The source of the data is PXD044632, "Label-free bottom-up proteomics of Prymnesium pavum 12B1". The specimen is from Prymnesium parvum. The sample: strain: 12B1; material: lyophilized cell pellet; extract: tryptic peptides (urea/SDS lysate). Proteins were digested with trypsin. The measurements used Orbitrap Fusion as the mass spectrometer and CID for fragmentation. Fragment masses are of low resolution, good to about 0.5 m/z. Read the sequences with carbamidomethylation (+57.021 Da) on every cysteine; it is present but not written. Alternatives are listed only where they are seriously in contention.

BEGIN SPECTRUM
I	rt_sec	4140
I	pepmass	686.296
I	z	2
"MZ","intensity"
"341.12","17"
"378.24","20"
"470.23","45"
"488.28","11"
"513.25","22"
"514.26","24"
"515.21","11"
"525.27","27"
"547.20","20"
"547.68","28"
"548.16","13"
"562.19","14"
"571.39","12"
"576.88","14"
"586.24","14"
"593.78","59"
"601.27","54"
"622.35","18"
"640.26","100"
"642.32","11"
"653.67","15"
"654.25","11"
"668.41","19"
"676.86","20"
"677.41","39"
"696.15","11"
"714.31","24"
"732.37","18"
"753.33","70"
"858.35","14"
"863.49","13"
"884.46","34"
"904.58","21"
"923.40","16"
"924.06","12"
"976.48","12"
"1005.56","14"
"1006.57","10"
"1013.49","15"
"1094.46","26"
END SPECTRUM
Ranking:
#1 ETQEMIDFCAK	secure
Molecular formula: C57H90N14O21S2
Monoisotopic mass: 1370.5846 Da
Share of listed intensity explained: 53%
Bonds covered: 7 of 10
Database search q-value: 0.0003
Taxon: Prymnesium parvum
Ions assigned: b3-18 (341.12); y3 (378.24); b4-18 (470.23); b4 (488.28); y4 (525.27); y9^2 (571.39); b5-18 (601.27); y5 (640.26); precursor-18^2 (677.41); b6-18 (714.31); b6 (732.37); y6 (753.33); y7 (884.46); b8-18 (976.48); y8 (1013.49)